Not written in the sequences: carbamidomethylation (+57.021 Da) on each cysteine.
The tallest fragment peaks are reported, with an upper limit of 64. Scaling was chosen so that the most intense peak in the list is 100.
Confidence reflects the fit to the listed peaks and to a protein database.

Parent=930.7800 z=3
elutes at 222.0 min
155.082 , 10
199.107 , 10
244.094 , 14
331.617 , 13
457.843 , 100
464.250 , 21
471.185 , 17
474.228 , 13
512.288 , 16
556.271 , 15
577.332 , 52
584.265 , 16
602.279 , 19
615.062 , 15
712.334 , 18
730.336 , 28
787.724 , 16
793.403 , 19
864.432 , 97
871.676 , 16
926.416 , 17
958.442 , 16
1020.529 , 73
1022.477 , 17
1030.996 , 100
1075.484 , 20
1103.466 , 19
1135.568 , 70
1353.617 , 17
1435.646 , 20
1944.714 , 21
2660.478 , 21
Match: SGTQDIQPGPLFNN[Deamidated]NADGVATDITSTR
Reliability: 45%
Not ruled out: SGTQDIQPGPLFNNN[Deamidated]ADGVATDITSTR 25%; SGTQDIQPGPLFN[Deamidated]NNADGVATDITSTR 15%
Protein match: Zinc finger CCCH-type antiviral protein 1 (ZC3HAV1, Q7Z2W4) | Location: 417-443 | Species: Homo sapiens | Precursor neutral mass: 2789.318 Da
Assignments for the leading candidate:
y20(2+) 1030.996
y8 864.432
y10 1020.529
y11 1135.568
y5 577.332
b7 730.336
y4 464.250
y14 1435.646
y7 793.403
b6 602.279
b7-H2O 712.334
b5-H2O 471.185
y20-NH3(2+) 1022.477
b6-H2O 584.265
int. PGPLF 512.288
int. QD 244.094
int. PG 155.082

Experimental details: organism=Homo sapiens. Experimental condition: strain: U2OS; material: whole cell lysate; method: SILAC (light vs heavy arginine), Q Exactive Top10 DDA. Proteins were digested with trypsin. Fragmentation type: HCD.